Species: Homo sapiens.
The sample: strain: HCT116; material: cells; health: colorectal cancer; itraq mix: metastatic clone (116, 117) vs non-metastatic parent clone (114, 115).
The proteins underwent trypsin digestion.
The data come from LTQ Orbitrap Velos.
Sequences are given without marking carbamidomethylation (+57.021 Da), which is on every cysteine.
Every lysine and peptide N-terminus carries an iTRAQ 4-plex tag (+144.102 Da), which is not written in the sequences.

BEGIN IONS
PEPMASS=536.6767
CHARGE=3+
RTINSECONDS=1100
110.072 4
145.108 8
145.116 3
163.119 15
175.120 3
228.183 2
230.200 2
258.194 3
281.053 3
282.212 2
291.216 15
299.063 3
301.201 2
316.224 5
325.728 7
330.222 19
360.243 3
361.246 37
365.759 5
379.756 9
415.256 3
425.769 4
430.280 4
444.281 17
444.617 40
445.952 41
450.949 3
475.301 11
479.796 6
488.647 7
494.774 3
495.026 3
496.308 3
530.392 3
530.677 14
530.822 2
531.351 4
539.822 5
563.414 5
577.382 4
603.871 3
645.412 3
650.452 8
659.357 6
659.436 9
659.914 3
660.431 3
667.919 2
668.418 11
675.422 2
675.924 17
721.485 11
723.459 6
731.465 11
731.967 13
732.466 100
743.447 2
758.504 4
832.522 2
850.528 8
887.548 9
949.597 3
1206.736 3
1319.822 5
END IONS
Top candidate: LKEVEASKK (confidence 0.99)
PTMs: only the fixed ones | Formula: C61[13C]12H130N16[15N]4O19 | Calculated monoisotopic mass: 1607.0105 Da | Intensity explained: 43% | Bond coverage: 8 of 8 | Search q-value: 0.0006 | Protein: Protein kinase C and casein kinase substrate in neurons protein 3 (PACSIN3, Q9UKS6) | Organism: Homo sapiens | Neutral mass: 1607.008 Da | Order taken from the database: none
Ion assignments: 145.108 (tag ion), 230.200 (a1), 258.194 (b1), 282.212 (y2++), 291.216 (y1), 325.728 (y3++), 330.222 (b3++), 360.243 (internal-SK), 361.246 (y4++), 379.756 (b4++), 425.769 (y5++), 444.281 (b5++), 450.949 (y8+++), 475.301 (y6++), 479.796 (b6++), 530.392 (b2), 530.677 (precursor-H2O+++), 530.822 (y7-H2O++), 539.822 (y7++), 563.414 (y2), 650.452 (y3), 659.436 (b3), 660.431 (b3 M+1), 675.924 (y8++), 721.485 (y4), 758.504 (b4), 832.522 (y5-H2O), 850.528 (y5), 887.548 (b5), 949.597 (y6)